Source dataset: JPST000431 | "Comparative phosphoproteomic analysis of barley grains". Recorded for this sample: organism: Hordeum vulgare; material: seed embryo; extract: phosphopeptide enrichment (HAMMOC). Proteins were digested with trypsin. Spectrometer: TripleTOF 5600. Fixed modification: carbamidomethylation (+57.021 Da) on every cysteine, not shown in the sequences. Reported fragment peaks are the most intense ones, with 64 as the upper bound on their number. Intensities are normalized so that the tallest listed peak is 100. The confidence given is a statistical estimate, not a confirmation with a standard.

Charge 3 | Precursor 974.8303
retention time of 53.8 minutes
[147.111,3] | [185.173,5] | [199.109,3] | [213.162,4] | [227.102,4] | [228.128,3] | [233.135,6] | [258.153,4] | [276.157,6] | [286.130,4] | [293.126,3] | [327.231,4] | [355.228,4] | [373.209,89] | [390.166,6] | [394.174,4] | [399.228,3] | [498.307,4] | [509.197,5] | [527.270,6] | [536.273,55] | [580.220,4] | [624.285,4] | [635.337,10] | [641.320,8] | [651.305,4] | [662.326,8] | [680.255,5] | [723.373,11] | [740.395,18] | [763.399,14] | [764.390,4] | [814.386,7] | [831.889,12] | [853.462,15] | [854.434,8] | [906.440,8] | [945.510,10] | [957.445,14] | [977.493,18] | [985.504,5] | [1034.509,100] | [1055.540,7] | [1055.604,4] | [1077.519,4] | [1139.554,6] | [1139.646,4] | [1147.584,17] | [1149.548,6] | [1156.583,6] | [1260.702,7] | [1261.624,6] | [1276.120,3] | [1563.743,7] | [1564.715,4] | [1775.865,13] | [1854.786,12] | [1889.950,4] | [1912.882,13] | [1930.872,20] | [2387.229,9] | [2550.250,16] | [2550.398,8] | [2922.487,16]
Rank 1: VIENANVIMATYEDVLLGDVQVYPEK (99%)
PTMs: none; Chemical formula: C131H208N30O43S; Calculated monoisotopic mass: 2921.4732 Da; Error: -1.4 ppm; Explained intensity: 67%; Observed mass: 2921.469 Da
Peak annotations: 147.111 y(1); 199.109 internal-PE-CO; 213.162 b(2); 227.102 internal-PE; 276.157 y(2); 373.209 y(3); 390.166 internal-YPE; 536.273 y(4); 635.337 y(5); 641.320 b(6); 723.373 b(7)-NH3; 740.395 b(7); 763.399 y(6); 853.462 b(8); 977.493 y(8); 1034.509 y(9); 1055.540 b(10); 1139.554 b(11)-NH3; 1147.584 y(10); 1156.583 b(11); 1260.702 y(11); 1563.743 b(14); 1775.865 b(16); 2387.229 b(22); 2550.250 b(23); 2922.487 prec